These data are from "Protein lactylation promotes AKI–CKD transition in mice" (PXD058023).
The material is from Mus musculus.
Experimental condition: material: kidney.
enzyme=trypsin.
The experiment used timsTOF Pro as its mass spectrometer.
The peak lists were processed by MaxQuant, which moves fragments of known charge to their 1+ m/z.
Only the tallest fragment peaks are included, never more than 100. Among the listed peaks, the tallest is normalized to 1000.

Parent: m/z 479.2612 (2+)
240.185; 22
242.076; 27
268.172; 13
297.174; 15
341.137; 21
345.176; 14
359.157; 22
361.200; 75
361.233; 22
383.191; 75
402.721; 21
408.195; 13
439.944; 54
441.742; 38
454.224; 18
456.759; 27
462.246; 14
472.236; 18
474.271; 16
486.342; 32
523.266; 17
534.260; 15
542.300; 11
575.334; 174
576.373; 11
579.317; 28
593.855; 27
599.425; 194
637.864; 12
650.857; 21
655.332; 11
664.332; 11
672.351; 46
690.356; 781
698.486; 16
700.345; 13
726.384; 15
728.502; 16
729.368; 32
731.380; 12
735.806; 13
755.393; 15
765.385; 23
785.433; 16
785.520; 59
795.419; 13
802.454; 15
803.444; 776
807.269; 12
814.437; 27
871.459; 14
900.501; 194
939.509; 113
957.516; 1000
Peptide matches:
1) GPLDK[+86.0368]WR (prob. 90%)
Mods: hydroxyisobutyrylation on K5
Formula: C44H68N12O12
Monoisotopic mass: 956.5080 Da
Error: -0.1 ppm
Measured neutral mass: 956.508 Da
Order not fixed by the main ion series: W6-R7
Fragment assignments: 361.200 y2, 575.334 y3, 690.356 y4, 803.444 y5, 900.501 y6, 383.191 b4, 672.351 y4-H2O, 785.433 y5-H2O, 441.742 y6-H2O²⁺, 579.317 b5-H2O, 765.385 b6-H2O, 957.516 p, 726.384 internal PLDK[+86.0368]W